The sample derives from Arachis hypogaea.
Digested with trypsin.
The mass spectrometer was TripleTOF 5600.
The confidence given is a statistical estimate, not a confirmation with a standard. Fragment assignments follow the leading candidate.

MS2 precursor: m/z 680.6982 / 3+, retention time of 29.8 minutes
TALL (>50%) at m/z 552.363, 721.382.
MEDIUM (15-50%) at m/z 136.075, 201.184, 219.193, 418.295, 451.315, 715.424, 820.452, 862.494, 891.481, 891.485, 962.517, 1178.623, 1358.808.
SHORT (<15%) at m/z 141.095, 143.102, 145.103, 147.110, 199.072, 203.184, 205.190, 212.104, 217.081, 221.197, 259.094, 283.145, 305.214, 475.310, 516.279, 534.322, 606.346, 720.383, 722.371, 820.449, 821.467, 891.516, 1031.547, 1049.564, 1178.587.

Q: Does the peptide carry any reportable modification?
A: Yes, the peptide is modified: an iTRAQ 8-plex tag on the N-terminus and an iTRAQ 8-plex tag on K13.

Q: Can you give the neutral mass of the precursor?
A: 2039.073 Da, which is the difference m/z − 1.00728 multiplied by 3.

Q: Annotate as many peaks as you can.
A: 136.075: imm Y | 217.081: int. SE | 418.295: b1 | 451.315: y1 | 475.310: b2 | 552.363: y2 | 606.346: b3 | 715.424: y3 | 721.382: b4 | 820.452: b5 | 862.494: y4 | 891.485: b6 | 962.517: b7 | 1031.547: b8-H2O | 1049.564: b8 | 1178.587: b9

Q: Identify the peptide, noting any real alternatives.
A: [iTRAQ8plex]-IGMDVAASEFYTK[iTRAQ8plex]
Confidence: 0.99
Also possible: none